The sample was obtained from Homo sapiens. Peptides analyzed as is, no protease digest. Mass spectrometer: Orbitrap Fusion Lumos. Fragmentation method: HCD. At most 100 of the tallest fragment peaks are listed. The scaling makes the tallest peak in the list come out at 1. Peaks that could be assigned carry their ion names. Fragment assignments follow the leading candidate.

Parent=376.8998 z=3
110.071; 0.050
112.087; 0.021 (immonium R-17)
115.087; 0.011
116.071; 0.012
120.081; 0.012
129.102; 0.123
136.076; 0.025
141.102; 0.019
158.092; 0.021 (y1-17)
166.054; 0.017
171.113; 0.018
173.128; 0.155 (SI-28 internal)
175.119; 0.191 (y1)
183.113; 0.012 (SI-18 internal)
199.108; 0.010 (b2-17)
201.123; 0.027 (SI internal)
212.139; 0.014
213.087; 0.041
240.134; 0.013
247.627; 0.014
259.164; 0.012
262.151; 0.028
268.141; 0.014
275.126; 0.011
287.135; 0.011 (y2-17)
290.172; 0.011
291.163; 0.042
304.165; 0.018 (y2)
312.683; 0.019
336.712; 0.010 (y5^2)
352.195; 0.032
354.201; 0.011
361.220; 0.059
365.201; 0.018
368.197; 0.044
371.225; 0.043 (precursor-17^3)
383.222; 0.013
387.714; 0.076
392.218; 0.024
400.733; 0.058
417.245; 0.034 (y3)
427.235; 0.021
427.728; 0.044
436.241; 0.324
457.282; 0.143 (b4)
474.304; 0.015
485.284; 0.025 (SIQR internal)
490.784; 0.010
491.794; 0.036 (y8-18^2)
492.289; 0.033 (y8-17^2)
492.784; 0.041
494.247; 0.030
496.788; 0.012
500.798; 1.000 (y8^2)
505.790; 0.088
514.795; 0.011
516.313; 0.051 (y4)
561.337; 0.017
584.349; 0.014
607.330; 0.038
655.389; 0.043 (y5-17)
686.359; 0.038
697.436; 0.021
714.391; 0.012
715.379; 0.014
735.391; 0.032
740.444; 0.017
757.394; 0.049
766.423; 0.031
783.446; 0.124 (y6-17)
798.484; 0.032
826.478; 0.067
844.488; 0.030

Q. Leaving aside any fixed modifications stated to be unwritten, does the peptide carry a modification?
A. No.

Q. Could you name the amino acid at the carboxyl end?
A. Arginine, i.e. R.

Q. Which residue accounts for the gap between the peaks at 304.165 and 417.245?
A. Spacing 113.080 -> leucine or isoleucine (L/I), residue mass 113.084.

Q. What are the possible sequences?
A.
1) KSIQRVLER 0.99

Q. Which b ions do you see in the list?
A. b4.

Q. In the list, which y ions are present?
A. y1, y2, y3, y4, y5 and y8.

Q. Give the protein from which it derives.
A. Protein Niban 2 (NIBAN2, Q96TA1), residues 467 to 475.